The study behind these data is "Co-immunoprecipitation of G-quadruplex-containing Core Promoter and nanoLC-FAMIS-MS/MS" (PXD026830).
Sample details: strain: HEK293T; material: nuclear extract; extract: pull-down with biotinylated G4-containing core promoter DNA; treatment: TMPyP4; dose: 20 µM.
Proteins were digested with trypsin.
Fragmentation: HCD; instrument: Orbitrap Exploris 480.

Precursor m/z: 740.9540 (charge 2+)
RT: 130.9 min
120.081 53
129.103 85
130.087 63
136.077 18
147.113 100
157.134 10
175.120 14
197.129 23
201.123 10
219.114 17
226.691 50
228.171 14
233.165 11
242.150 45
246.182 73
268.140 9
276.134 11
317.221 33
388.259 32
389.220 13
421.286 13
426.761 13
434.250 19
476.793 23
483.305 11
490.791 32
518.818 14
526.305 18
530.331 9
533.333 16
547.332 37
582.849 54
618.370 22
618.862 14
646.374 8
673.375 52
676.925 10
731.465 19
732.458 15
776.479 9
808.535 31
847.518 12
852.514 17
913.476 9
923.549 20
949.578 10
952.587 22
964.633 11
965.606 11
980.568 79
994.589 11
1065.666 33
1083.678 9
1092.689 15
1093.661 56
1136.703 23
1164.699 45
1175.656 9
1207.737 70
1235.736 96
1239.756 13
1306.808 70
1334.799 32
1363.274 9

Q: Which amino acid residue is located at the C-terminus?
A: It is lysine (K).

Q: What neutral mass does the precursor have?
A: Mass (neutral) 1479.893 Da, computed as (m/z − 1.00728) × 2.

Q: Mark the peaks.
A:
147.113 → y1
246.182 → y2
317.221 → y3
388.259 → y4
808.535 → y8
964.633 → y9
1092.689 → y10
1239.756 → y11
676.925 → y12++
242.150 → b3
389.220 → b4
673.375 → b6
434.250 → b8++
980.568 → b9
490.791 → b9++
1093.661 → b10
547.332 → b10++
1164.699 → b11
582.849 → b11++
1235.736 → b12
618.370 → b12++
1334.799 → b13
129.103 → y1-H2O
130.087 → y1-NH3
228.171 → y2-H2O
1065.666 → a10
1136.703 → a11
1207.737 → a12
1306.808 → a13
276.134 → internal FQ
421.286 → internal PPLI
120.081 → imm. F

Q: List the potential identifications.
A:
1) GALFQRPPLIAAVK, firm

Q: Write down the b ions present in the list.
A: b3, b4, b6, b8, b9, b10, b11, b12 and b13.

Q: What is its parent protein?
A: H/ACA ribonucleoprotein complex subunit DKC1 (DKC1, O60832), residues 178 to 191.

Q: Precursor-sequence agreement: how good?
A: Theory gives m/z 740.9536; the error is then +0.6 ppm.

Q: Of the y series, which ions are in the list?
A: y1, y2, y3, y4, y8, y9, y10, y11 and y12.